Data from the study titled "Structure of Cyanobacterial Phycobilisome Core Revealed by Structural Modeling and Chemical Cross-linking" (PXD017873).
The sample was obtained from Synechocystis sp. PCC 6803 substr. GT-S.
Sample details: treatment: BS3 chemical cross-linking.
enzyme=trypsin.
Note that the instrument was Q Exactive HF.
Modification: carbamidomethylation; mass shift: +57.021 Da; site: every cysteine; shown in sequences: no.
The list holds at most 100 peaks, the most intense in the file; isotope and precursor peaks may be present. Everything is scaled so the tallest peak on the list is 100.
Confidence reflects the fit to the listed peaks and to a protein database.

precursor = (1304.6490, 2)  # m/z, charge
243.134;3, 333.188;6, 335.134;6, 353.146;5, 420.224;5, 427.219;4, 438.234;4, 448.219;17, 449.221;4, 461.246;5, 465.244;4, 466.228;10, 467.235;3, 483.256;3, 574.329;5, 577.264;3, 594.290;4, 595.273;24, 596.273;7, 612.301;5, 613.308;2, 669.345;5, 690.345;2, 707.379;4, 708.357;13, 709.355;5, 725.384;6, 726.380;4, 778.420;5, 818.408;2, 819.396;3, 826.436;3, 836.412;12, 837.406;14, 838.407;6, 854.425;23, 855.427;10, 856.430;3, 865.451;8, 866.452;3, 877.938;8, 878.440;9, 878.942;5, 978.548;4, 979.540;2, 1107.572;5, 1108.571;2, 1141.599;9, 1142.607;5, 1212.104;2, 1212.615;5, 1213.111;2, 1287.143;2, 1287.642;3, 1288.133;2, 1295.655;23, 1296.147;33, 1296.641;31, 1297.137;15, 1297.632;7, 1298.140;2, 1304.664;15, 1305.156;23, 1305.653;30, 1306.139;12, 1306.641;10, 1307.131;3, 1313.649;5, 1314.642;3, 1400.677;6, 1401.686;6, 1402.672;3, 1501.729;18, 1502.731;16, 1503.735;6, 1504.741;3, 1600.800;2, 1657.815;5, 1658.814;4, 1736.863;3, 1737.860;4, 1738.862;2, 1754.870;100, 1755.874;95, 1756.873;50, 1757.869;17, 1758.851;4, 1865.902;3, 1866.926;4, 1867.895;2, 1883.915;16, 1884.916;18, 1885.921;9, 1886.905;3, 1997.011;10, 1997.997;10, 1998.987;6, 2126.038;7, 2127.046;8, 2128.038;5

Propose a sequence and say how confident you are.
QGPSLELEPGVTSGDYLSGFLQGTR 99%

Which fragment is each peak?
m/z 243.134: int(LE)
m/z 333.188: y3
m/z 353.146: b4-NH3
m/z 427.219: int(PSLE)
m/z 461.246: y4
m/z 465.244: b5-H2O
m/z 466.228: b5-NH3
m/z 467.235: b5-NH3 isotope
m/z 483.256: b5
m/z 574.329: y5
m/z 594.290: b6-H2O
m/z 595.273: b6-NH3
m/z 596.273: b6-NH3 isotope
m/z 612.301: b6
m/z 613.308: b6 isotope
m/z 669.345: int(PSLELE)
m/z 707.379: b7-H2O
m/z 708.357: b7-NH3
m/z 709.355: b7-NH3 isotope
m/z 725.384: b7
m/z 778.420: y7
m/z 826.436: a8
m/z 836.412: b8-H2O
m/z 837.406: b8-NH3
m/z 838.407: b8-NH3 isotope
m/z 854.425: b8
m/z 855.427: b8 isotope
m/z 856.430: b8 2nd isotope
m/z 865.451: y8
m/z 866.452: y8 isotope
m/z 877.938: y17(2+)
m/z 878.440: y17(2+) isotope
m/z 878.942: y17(2+) 2nd isotope
m/z 1107.572: b11
m/z 1108.571: b11 isotope
m/z 1141.599: y10
m/z 1142.607: y10 isotope
m/z 1212.104: y23(2+)
m/z 1212.615: y23(2+) isotope
m/z 1213.111: y23(2+) 2nd isotope
m/z 1295.655: b13
m/z 1313.649: y12
m/z 1314.642: y12 isotope
m/z 1400.677: y13
m/z 1401.686: y13 isotope
m/z 1501.729: y14
m/z 1502.731: y14 isotope
m/z 1503.735: y14 2nd isotope
m/z 1504.741: y14 3rd isotope
m/z 1600.800: y15
m/z 1657.815: y16
m/z 1658.814: y16 isotope
m/z 1736.863: y17-H2O
m/z 1737.860: y17-NH3
m/z 1738.862: y17-NH3 isotope
m/z 1754.870: y17
m/z 1755.874: y17 isotope
m/z 1756.873: y17 2nd isotope
m/z 1757.869: y17 3rd isotope
m/z 1865.902: y18-H2O
m/z 1883.915: y18
m/z 1884.916: y18 isotope
m/z 1885.921: y18 2nd isotope
m/z 1997.011: y19
m/z 2126.038: y20
m/z 2127.046: y20 isotope
m/z 2128.038: y20 2nd isotope

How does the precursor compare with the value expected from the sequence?
Expected m/z 1304.6481; deviation +0.7 ppm.

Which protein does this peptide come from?
Glucose-6-phosphate isomerase (pgi, P52983), residues 378 to 402.